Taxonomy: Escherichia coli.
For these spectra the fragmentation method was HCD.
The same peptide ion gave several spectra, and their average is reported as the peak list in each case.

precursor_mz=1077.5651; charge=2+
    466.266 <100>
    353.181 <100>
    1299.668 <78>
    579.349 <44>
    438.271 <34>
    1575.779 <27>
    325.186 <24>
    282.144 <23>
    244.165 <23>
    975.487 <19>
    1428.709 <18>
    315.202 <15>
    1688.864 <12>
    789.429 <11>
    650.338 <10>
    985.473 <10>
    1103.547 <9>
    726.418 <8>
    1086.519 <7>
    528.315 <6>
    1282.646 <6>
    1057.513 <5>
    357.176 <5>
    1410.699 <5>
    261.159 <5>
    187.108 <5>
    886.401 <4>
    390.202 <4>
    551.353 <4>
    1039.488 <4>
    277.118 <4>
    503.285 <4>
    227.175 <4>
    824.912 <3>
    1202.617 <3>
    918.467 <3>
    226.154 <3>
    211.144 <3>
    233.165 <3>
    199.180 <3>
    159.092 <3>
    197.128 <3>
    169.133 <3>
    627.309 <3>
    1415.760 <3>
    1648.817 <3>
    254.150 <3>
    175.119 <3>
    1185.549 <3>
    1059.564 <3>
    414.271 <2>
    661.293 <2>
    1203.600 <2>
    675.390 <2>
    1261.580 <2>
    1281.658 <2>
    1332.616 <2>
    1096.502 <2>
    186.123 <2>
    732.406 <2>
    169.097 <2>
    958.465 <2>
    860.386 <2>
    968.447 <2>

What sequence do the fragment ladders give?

Neutral precursor mass: 2153.116 Da, from m/z 1077.5651 at charge 2+.

Here is the y series, read from the C-terminus and starting from water plus a proton (19.018):
y2 244.165: +225.147 = tentatively K + P, order unknown
y3 315.202: +71.037 = A
y4 414.271: +99.069 = V
y5 528.315: +114.044 = N
y7 732.406: +204.091 = tentatively F + G, order unknown
y8 789.429: +57.023 = G
y9 918.467: +129.038 = E
y10 975.487: +57.020 = G
y11 1103.547: +128.060 = Q
y12 1202.617: +99.070 = V
y13 1299.668: +97.051 = P
y14 1428.709: +129.041 = E
y15 1575.779: +147.070 = F
y16 1688.864: +113.085 = L/I
Between the last y ion and the whole peptide (MH+): 465.26 = a gap, not read here

For the b series, read from the N-terminus and start from a proton (1.007):
b? 282.144: +281.137 = a gap, not read here
b? 353.181: +71.037 = A
b? 466.266: +113.085 = L/I
b? 579.349: +113.083 = L/I
b? 726.418: +147.069 = F

That gives [281.137]ALLFEPVQGEG[204.091]NVA[225.147]; these steps do not settle the rest. L = Leu or Ile.

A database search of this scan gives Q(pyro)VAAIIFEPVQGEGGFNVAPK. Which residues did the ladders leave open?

The gap of 281.137 is Q(pyro)VA, calculated 281.138.
The gap of 204.091 is GF, calculated 204.090.
The gap of 225.147 is PK, calculated 225.148.
Its calculated mass is 2153.116 Da, and the precursor gives 2153.116.

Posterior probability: 0.99
Peaks accounted for: 244.165 -> y2 | 315.202 -> y3 | 414.271 -> y4 | 528.315 -> y5 | 732.406 -> y7 | 789.429 -> y8 | 918.467 -> y9 | 975.487 -> y10 | 1103.547 -> y11 | 1202.617 -> y12 | 1299.668 -> y13 | 650.338 -> y13^2 | 1428.709 -> y14 | 1575.779 -> y15 | 1688.864 -> y16 | 282.144 -> b3 | 353.181 -> b4 | 466.266 -> b5 | 579.349 -> b6 | 726.418 -> b7 | 226.154 -> y2-H2O | 958.465 -> y10-NH3 | 1086.519 -> y11-NH3 | 1281.658 -> y13-H2O | 1282.646 -> y13-NH3 | 1410.699 -> y14-H2O | 254.150 -> a3 | 325.186 -> a4 | 438.271 -> a5 | 551.353 -> a6 | 169.097 -> int. AP | 169.133 -> int. PV-CO | 197.128 -> int. PV | 199.180 -> int. II-CO | 227.175 -> int. II | 233.165 -> int. IF-CO | 261.159 -> int. IF | 277.118 -> int. FE | 390.202 -> int. IFE | 503.285 -> int. IIFE | 1203.600 -> y12 M+1